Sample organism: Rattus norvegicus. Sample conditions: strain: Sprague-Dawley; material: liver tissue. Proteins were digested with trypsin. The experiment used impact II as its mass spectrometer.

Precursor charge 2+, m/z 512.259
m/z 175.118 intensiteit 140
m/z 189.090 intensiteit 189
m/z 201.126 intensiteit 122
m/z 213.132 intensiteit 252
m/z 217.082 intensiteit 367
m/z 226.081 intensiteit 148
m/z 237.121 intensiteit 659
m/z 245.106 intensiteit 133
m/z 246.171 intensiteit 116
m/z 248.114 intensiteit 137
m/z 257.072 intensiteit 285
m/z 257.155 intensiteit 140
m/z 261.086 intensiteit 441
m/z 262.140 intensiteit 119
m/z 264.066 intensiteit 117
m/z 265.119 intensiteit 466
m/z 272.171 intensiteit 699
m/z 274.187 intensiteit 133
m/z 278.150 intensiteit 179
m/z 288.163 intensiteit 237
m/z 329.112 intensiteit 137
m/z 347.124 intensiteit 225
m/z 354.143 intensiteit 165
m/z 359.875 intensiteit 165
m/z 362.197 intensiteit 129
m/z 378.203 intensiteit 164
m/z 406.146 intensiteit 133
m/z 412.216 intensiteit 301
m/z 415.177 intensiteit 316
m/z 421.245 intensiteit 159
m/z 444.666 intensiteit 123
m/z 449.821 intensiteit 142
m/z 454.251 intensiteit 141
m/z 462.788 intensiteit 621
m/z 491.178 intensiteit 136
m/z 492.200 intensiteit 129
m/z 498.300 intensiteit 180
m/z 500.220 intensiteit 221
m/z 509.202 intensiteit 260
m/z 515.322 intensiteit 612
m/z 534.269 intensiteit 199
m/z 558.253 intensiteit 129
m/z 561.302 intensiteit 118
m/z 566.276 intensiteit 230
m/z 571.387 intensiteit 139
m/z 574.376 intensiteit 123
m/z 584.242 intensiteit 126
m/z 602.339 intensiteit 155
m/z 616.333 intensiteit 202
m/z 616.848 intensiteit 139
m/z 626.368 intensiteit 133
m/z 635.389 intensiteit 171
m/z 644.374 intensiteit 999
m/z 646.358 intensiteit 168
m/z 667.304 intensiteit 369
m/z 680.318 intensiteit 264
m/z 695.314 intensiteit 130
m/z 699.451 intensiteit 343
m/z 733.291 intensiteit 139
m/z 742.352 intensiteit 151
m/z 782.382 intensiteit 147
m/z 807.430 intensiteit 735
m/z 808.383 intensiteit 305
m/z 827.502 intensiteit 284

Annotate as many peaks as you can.
y1 = 175.118 | y2 = 274.187 | y4 = 515.322 | y5 = 644.374 | y6 = 807.430 | b2 = 217.082 | y4-NH3 = 498.300 | y5-H2O = 626.368 | b4-H2O = 491.178 | b6-NH3 = 733.291 | a2 = 189.090

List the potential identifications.
* DTYELQVR - high